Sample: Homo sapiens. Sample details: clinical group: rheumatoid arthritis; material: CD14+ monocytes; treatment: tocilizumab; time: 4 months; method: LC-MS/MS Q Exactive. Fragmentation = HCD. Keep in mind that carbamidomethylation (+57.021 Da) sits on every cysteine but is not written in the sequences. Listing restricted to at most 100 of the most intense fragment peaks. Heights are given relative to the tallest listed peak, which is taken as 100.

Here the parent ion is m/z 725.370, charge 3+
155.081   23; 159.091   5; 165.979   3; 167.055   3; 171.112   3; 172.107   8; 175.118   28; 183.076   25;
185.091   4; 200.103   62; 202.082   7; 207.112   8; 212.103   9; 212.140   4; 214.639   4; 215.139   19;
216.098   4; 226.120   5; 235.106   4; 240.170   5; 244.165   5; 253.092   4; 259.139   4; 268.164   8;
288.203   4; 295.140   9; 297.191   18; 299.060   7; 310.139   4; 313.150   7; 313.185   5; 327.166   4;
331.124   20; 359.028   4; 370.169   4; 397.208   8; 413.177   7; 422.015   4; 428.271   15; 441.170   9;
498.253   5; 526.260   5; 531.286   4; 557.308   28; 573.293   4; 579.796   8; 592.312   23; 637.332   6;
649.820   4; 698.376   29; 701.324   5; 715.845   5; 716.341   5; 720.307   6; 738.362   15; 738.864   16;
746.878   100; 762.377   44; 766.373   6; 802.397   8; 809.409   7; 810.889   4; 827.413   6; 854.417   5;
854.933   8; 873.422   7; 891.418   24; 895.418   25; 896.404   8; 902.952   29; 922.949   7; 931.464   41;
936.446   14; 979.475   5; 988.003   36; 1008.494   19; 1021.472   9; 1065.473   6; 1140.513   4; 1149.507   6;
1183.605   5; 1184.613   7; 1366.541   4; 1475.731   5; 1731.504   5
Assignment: AQLGPSQPPDLAQAQDEPRR, 99%
PTMs: none
Molecular formula: C91H148N30O32
Theoretical neutral mass: 2173.0876 Da
Bond coverage: 10 of 19
Source protein: Transcriptional activator protein Pur-alpha (PURA, Q00577)
Position in protein: 122-141
Protein's organism: Homo sapiens
Fragment ions:
m/z 155.081: GP internal
m/z 171.112: LG internal
m/z 172.107: a2
m/z 175.118: y1
m/z 183.076: b2-NH3
m/z 185.091: PS internal
m/z 200.103: b2
m/z 214.639: y3++
m/z 216.098: SQ internal
m/z 226.120: QP internal
m/z 268.164: LGP internal
m/z 295.140: PSQ-H2O internal
m/z 310.139: PPD internal
m/z 313.150: PSQ internal
m/z 313.185: b3
m/z 370.169: GPSQ internal
m/z 397.208: PDLA internal
m/z 428.271: y3
m/z 557.308: y4
m/z 592.312: y10++
m/z 649.820: y11++
m/z 738.362: y13-NH3++
m/z 738.864: y13-NH3++ M+1
m/z 746.878: y13++
m/z 762.377: b8-NH3
m/z 802.397: y14-NH3++
m/z 854.417: y15++
m/z 902.952: y16++
m/z 922.949: y17-NH3++
m/z 931.464: y17++
m/z 979.475: y18-NH3++
m/z 988.003: y18++
m/z 1183.605: y10
m/z 1184.613: y10 M+1
m/z 1475.731: y13-NH3